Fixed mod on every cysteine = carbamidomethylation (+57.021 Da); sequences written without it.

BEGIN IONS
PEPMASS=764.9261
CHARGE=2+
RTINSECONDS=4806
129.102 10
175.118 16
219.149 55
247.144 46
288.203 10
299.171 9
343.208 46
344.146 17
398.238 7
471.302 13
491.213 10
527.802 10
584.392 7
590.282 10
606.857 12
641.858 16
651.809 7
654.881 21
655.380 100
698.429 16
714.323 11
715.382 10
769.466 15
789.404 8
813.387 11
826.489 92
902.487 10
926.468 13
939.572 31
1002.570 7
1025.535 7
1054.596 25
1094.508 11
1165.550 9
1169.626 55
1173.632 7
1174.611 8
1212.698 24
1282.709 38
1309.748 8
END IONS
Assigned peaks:
175.118,y1
219.149,a2
247.144,b2
299.171,ANL internal
343.208,y3
344.146,LDD internal
471.302,y4
491.213,FLDD internal
527.802,y10²⁺
584.392,y5
590.282,b5
641.858,y12²⁺
698.429,y6
769.466,y7
826.489,y8
939.572,y9
1054.596,y10
1169.626,y11
1282.709,y12
Match: VFLDDIGANLKPAR
Certainty: 0.99
Chemical formula: C69H113N19O20 | Calculated mass: 1527.8409 Da | Precursor error: -2.1 ppm | Share of listed intensity explained: 63% | Bond coverage: 11 of 13

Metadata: Organism: Homo sapiens. The sample: material: retinal pigment epithelium, organelle-enriched fraction; clinical group: early AMD (Minnesota Grading System stage 2). The enzyme used for digestion was trypsin. Instrument for these spectra: Orbitrap Fusion Lumos.